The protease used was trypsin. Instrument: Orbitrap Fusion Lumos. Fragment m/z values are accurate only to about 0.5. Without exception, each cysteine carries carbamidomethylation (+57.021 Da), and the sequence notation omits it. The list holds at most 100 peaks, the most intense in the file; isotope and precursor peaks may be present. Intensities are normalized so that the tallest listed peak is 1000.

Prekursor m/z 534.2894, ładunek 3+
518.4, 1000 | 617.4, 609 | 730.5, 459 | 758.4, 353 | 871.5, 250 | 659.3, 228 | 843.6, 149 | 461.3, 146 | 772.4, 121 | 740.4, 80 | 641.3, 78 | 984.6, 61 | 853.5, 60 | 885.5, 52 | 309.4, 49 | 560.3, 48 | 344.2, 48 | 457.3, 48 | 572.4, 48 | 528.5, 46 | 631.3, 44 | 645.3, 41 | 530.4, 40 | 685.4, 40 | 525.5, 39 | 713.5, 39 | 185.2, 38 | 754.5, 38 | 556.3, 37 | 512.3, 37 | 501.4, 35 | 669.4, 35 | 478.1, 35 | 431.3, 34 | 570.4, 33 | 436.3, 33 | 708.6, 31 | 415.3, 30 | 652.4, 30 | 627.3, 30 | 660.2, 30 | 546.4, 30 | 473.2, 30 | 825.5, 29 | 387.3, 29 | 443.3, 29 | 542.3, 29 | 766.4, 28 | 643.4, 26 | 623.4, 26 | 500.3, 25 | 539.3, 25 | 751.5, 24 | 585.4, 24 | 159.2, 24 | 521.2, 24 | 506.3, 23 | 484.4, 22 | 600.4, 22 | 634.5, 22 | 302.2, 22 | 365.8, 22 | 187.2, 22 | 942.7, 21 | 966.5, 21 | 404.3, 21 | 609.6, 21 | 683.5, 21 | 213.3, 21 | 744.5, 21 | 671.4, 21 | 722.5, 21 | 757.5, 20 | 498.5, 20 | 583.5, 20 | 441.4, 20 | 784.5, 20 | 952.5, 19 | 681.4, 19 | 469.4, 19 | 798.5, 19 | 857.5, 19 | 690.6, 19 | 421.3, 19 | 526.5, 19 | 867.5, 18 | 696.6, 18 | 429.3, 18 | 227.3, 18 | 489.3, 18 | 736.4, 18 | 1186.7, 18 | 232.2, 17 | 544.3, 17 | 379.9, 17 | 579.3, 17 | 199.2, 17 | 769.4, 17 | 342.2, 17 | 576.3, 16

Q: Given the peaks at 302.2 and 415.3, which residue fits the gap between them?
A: Spacing 113.1 -> leucine or isoleucine (L/I), residue mass 113.1.

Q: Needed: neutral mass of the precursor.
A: Result 1599.846 Da; calc: (m/z − 1.00728) × 3.

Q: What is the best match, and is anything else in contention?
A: VSDIDEVILVGGQTR (prob. 99%)

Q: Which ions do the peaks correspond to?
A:
159.2  a2
187.2  b2
302.2  b3
365.8  y7²⁺
404.3  y3
415.3  b4
436.3  b8²⁺
443.3  y4-H2O
461.3  y4
500.3  y5-H2O
512.3  b5-H2O
518.4  y5
530.4  b5
617.4  y6
659.3  b6
660.2  b6 13C
730.5  y7
740.4  b7-H2O
751.5  y14²⁺
758.4  b7
843.6  y8
853.5  b8-H2O
871.5  b8
942.7  y9
984.6  b9
1186.7  y11

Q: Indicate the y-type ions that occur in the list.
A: y3, y4, y5, y6, y7, y8, y9, y11 and y14.

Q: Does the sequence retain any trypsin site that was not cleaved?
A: No.

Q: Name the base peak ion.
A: m/z: 518.4 | Ion: y5 | Description: the last 5 residues (GGQTR), charge 1+